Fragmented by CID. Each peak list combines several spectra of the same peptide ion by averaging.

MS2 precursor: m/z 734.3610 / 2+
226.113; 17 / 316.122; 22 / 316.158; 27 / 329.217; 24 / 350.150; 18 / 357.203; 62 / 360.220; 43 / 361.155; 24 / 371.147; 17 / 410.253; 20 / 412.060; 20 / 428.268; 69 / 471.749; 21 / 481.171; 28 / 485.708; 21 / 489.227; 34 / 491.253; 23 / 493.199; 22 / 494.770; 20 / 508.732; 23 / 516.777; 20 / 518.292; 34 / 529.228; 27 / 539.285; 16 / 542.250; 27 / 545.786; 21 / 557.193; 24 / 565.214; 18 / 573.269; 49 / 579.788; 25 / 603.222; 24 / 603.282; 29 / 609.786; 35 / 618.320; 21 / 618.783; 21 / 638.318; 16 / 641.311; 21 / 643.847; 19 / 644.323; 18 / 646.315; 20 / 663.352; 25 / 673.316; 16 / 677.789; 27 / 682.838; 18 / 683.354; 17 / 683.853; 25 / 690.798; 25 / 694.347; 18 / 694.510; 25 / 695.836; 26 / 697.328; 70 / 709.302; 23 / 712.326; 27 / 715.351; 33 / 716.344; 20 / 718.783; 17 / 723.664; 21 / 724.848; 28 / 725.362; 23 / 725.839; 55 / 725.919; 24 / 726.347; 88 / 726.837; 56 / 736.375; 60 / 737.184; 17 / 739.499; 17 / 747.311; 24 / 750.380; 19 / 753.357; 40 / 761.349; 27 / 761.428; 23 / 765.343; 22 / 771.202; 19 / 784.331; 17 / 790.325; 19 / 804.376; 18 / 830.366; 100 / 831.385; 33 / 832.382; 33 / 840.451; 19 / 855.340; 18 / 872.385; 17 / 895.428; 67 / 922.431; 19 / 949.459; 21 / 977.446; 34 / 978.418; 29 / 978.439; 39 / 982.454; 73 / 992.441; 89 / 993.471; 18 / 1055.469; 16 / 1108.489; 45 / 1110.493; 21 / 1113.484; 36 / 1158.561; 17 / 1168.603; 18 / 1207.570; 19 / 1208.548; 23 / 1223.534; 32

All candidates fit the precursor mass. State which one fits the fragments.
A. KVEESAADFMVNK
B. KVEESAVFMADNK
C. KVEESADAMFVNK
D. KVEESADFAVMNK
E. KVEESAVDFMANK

A, that is, KVEESAADFMVNK. Matched b and y fragment ions: 15 for A, 6 for B, 10 for C, 9 for D and 6 for E.

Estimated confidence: 0.99
Peak labels: a3 (329.22), b3 (357.20), y3 (360.22), b9²⁺ (489.23), y4 (491.25), int. DFMV (493.20), b5 (573.27), y5 (638.32), b6 (644.32), b7-H2O (697.33), b7 (715.35), b7 M+1 (716.34), p-H2O²⁺ (725.36), p-NH3²⁺ (725.84), p-NH3²⁺ M+1 (726.35), p-NH3²⁺ M+2 (726.84), y6 (753.36), b8 (830.37), y8 (895.43), a9 (949.46), b9 (977.45), b9 M+1 (978.44), y9 (982.45), b10 (1108.49), b11 (1207.57), y11-NH3 (1223.53)